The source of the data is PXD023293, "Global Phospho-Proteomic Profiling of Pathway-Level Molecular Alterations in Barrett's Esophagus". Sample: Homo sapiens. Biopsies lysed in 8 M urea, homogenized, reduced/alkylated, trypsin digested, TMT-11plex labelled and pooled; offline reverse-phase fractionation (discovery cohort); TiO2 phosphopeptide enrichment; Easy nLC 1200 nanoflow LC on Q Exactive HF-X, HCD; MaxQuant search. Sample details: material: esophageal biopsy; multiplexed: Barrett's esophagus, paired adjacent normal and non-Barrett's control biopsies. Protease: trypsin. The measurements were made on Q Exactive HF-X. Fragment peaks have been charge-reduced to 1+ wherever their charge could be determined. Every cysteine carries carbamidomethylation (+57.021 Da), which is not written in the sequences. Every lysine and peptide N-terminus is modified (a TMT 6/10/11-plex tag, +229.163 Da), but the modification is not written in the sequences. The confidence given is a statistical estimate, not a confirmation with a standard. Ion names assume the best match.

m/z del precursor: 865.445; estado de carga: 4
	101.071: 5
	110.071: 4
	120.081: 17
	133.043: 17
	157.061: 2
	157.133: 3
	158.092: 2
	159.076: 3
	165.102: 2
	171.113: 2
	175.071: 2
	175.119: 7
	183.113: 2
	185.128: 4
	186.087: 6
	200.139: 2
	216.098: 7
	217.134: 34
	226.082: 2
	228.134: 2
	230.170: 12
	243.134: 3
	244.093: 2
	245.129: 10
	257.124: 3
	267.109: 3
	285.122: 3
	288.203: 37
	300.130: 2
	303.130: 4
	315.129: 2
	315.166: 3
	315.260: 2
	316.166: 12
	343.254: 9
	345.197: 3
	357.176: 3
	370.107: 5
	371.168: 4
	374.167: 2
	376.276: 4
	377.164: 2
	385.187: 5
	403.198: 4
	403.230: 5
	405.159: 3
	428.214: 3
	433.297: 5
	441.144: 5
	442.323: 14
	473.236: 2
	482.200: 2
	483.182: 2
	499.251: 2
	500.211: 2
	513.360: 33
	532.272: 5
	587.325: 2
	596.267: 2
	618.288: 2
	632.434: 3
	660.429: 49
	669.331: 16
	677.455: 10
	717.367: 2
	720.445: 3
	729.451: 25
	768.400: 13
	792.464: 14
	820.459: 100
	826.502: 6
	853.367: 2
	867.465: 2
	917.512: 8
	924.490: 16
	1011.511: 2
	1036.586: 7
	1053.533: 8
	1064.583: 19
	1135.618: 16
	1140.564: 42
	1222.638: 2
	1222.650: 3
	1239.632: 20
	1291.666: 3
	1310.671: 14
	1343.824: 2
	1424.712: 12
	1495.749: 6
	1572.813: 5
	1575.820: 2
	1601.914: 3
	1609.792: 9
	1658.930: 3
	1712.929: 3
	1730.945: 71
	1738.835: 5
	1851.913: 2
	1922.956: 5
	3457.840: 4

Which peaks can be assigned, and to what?
175.12,y1+ +R
288.20,y2+ +L
403.23,y3+ +D
532.27,y4+ +E
669.33,y5+ +H
768.40,y6+ +V
867.47,y7+ +V
924.49,y8+ +G
1053.53,y9+ +E
1140.56,y10+ +S
1239.63,y11+ +V
1310.67,y12+ +A
1424.71,y13+ +N
1495.75,y14+ +A
499.25,y14+++
1609.79,y15+ +N
1738.84,y16+ +E
1851.91,y17+ +L
1922.96,y18+ +A
1011.51,y19++ +V
717.37,y20+++ +Q
343.25,b1+ +L
442.32,b2+ +V
513.36,b3+ +A
660.43,b4+ +F
820.46,b5+ +C
917.51,b6+ +P
1064.58,b7+ +F
1135.62,b8+ +A
1222.65,b9+ +S
158.09,y1-NH3+
1291.67,b10-H2O+
315.26,a1+
632.43,a4+
792.46,a5+
1036.59,a7+
157.06,int(SS-H2O)
157.13,int(AL-CO)
159.08,int(AS)
171.11,int(VA)
175.07,int(SS)
185.13,int(AL)
186.09,int(NA)
200.14,int(QV-CO)
216.10,int(SQ)
217.13,int(PF-CO)
226.08,int(EN-H2O)
228.13,int(QV)
243.13,int(LE)
244.09,int(EN)
245.13,int(PF)
257.12,int(ANA)
267.11,int(HE)
285.12,int(SSQ-H2O)
300.13,int(NAN)
303.13,int(SSQ)
315.13,int(ENA)
315.17,int(SQV)
316.17,int(PFA)
357.18,int(LEN)
371.17,int(NANA)
374.17,int(ASSQ)
403.20,int(PFAS)
405.16,int(FCP)
428.21,int(ALEN)
618.29,int(PFASSQ)
101.07,Q immonium
110.07,H immonium
120.08,F immonium
133.04,C(cam) immonium
230.17,cleaved tag

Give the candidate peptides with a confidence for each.
LVAFCPFASSQVALENANAVSEGVVHEDLR (secure)

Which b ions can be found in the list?
b1, b2, b3, b4, b5, b6, b7, b8 and b9.

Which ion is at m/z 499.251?
m/z 499.251 is y14+++: the last 14 residues (ANAVSEGVVHEDLR), charge 3+.

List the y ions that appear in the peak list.
y1, y2, y3, y4, y5, y6, y7, y8, y9, y10, y11, y12, y13, y14, y15, y16, y17, y18, y19 and y20.